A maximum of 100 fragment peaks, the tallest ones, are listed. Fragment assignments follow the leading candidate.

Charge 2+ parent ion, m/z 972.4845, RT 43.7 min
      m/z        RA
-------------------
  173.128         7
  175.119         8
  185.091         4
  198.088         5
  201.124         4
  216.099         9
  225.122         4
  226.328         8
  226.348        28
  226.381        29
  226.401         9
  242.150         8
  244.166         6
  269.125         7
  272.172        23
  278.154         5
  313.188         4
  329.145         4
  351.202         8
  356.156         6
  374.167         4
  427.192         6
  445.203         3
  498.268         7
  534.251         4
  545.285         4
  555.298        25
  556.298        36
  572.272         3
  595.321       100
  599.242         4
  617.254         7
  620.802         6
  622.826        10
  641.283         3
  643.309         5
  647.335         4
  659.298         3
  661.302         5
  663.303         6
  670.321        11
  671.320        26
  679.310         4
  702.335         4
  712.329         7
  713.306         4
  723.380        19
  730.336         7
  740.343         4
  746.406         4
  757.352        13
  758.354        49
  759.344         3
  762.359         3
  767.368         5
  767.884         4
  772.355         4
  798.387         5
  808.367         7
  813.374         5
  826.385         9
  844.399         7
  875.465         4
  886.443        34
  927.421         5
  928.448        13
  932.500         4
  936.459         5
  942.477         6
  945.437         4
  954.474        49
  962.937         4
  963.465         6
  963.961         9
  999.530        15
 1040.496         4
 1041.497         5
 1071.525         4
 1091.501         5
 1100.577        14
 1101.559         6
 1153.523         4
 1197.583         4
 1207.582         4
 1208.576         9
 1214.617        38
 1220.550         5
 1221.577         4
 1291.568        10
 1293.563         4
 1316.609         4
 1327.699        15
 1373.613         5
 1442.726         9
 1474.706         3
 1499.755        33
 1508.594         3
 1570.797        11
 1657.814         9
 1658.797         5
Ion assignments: 175.119 [y1+] | 198.088 [int. SQ-H2O] | 216.099 [int. SQ] | 269.125 [b3-H2O+] | 272.172 [y2+] | 356.156 [b4-H2O+] | 374.167 [b4+] | 427.192 [b5-H2O+] | 445.203 [b5+] | 498.268 [y4+] | 595.321 [y5+] | 599.242 [b7-H2O+] | 617.254 [b7+] | 712.329 [b8-H2O+] | 713.306 [b8-NH3+] | 723.380 [y6+] | 730.336 [b8+] | 886.443 [y7+] | 927.421 [b10-H2O+] | 928.448 [y17-NH3++] | 945.437 [b10+] | 963.465 [precursor-H2O++] | 963.961 [precursor-NH3++] | 999.530 [y8+] | 1040.496 [b11-H2O+] | 1041.497 [b11-NH3+] | 1100.577 [y9+] | 1197.583 [y10-NH3+] | 1214.617 [y10+] | 1221.577 [b12+] | 1327.699 [y11+] | 1442.726 [y12+] | 1499.755 [y13+] | 1570.797 [y14+] | 1657.814 [y15+]
Leading candidate: ASQSAGDINTIYQPPEPR
Confidence: 0.90
Error: +8.2 ppm
Explained intensity: 45%
Bond coverage: 14 of 17
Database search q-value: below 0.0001
Source protein: Mitogen-activated protein kinase kinase kinase 3 (MAP3K3, Q99759)
Position in protein: 144-161
Neutral mass: 1942.954 Da
Order not shown by the fragments: A1-Q3, P15-E16

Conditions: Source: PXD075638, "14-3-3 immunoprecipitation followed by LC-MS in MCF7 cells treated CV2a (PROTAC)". The specimen is from Homo sapiens. The study tests whether a molecular glue-based PROTAC (CV2a), linking a 14-3-3/ERα stabilizer to a VHL ligand, stabilizes the 14-3-3/ERα complex in cells. MCF7 cells were treated with vehicle (DMSO) or 10 µM CV2a for 6 or 24 h, and endogenous 14-3-3 was immunoprecipitated and its interactors were profiled by label-free LC-MS/MS. The sample: strain: MCF7; material: cells; extract: pan-14-3-3 immunoprecipitation. Proteins were subjected to digestion with trypsin. Instrument: Orbitrap Exploris 480 (fragmentation by HCD).